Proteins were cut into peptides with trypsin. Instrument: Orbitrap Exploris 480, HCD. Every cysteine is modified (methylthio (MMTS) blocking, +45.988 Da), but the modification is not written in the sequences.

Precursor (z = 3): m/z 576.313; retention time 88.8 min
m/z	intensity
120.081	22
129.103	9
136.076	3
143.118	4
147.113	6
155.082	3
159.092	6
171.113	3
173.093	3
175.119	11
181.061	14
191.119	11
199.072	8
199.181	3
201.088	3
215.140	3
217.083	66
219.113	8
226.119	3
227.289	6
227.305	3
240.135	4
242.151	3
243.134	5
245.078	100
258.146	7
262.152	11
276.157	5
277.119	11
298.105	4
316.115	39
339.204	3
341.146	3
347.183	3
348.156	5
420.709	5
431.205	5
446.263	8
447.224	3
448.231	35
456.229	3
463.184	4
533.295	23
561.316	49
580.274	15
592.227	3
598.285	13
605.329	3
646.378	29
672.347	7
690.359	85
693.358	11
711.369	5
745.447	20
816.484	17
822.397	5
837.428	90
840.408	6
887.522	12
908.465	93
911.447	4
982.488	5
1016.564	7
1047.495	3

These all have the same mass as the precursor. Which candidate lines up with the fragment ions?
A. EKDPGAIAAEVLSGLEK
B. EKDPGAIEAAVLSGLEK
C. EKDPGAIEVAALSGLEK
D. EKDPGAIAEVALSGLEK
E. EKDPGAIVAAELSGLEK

Pick B, EKDPGAIEAAVLSGLEK.

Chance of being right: 0.99
Peaks accounted for: 129.103 (y1-H2O); 147.113 (y1); 226.119 (internal PGA); 240.135 (b2-H2O); 242.151 (internal GAI); 258.146 (b2); 276.157 (y2); 339.204 (internal PGAI); 341.146 (internal DPGA); 347.183 (b7-H2O++); 420.709 (b8++); 446.263 (y4); 447.224 (b9-H2O++); 456.229 (b9++); 533.295 (y5); 580.274 (b6-H2O); 598.285 (b6); 646.378 (y6); 693.358 (b7-H2O); 711.369 (b7); 745.447 (y7); 816.484 (y8); 822.397 (b8-H2O); 840.408 (b8); 887.522 (y9); 911.447 (b9); 982.488 (b10); 1016.564 (y10)